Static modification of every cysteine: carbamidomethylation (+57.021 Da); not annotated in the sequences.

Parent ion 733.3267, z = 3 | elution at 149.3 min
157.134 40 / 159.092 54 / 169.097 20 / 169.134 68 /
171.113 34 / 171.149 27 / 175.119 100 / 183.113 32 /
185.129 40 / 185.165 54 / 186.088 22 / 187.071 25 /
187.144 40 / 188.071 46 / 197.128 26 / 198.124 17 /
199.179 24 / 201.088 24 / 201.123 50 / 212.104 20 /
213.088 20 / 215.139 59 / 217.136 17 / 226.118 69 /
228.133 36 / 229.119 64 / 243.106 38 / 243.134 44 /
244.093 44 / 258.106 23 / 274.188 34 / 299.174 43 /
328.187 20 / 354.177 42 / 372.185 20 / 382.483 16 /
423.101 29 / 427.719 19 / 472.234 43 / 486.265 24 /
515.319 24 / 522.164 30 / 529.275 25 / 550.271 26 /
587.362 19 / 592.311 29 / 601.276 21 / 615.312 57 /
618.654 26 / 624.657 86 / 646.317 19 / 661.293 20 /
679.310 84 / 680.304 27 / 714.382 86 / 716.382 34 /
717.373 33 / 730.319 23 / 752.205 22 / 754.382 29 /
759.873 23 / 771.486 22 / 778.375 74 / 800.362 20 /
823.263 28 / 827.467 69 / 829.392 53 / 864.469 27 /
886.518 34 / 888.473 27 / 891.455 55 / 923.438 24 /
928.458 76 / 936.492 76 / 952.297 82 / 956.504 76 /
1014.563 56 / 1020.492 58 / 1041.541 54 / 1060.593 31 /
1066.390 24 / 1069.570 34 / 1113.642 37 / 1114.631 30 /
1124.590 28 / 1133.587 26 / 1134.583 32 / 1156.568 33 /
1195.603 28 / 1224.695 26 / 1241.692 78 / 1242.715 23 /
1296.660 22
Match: CDM[Oxidation]VDDAELLELVEM[Oxidation]EVR
Confidence: 99%
PTMs: oxidation on M3 and oxidation on M15; Formula: C89H148N22O36S3; Calculated mass: 2196.9589 Da; Precursor error: -0.3 ppm; Backbone bonds with an ion: 12 of 17; Protein match: Elongation factor Tu (tuf1, Q1LI13); Species: Cupriavidus metallidurans; Stretches of unproven order: C1-M3, D5-A7, M15-E16
Peaks accounted for: y1 at 175.119, y2 at 274.188, b3 at 423.101, y4-CH4SO at 486.265, b4 at 522.164, y4 at 550.271, y5-CH4SO at 615.312, y5-H2O at 661.293, y5 at 679.310, y6-CH4SO at 714.382, y6 at 778.375, b7 at 823.263, y7-CH4SO at 827.467, y7 at 891.455, b8 at 952.297, y8-CH4SO at 956.504, y8 at 1020.492, y9 at 1133.587, y9 M+1 at 1134.583

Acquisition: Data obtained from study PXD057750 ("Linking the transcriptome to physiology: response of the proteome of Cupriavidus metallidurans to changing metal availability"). Organism(s): Cupriavidus metallidurans CH34. Experimental condition: medium: Tris-buffered mineral salt medium with sodium gluconate. The digest was prepared with trypsin. Instrument used: Orbitrap Exploris 480. Fragmentation used: HCD.